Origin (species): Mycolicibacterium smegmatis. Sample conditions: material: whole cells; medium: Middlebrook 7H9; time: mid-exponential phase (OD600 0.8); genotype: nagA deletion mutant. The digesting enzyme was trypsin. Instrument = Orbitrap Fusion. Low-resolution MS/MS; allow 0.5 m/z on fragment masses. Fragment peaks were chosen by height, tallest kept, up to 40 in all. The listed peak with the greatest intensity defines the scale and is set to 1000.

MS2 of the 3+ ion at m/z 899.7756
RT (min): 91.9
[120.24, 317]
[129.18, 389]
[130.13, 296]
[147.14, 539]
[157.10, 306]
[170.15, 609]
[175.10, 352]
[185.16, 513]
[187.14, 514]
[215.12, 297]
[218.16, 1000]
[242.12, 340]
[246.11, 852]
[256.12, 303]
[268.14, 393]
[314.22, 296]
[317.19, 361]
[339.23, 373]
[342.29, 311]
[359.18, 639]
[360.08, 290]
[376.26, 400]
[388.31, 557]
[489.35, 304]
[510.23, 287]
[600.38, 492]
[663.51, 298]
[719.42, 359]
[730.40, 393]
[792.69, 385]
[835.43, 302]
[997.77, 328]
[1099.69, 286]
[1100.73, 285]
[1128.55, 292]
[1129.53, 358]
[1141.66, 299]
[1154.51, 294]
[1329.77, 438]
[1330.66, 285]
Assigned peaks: 147.14 y1, 218.16 y2, 388.31 y4, 600.38 y6, 1128.55 y12, 246.11 b2, 359.18 b3, 129.18 y1-H2O, 314.22 y3-NH3, 835.43 b7-NH3, 120.24 imm. F
Sequences that fit:
1. NMIQAFFLDM[Oxidation]QTINGGGSRPDGIAK	90%
Chemical formula: C116H185N33O37S2 | Error: -0.0 ppm | Bonds covered: 7 of 24 | Protein: 3-hydroxyacyl-CoA dehydrogenase (MSMEG_5720, A0R465) | Protein's organism: Mycolicibacterium smegmatis | Observed mass: 2696.305 Da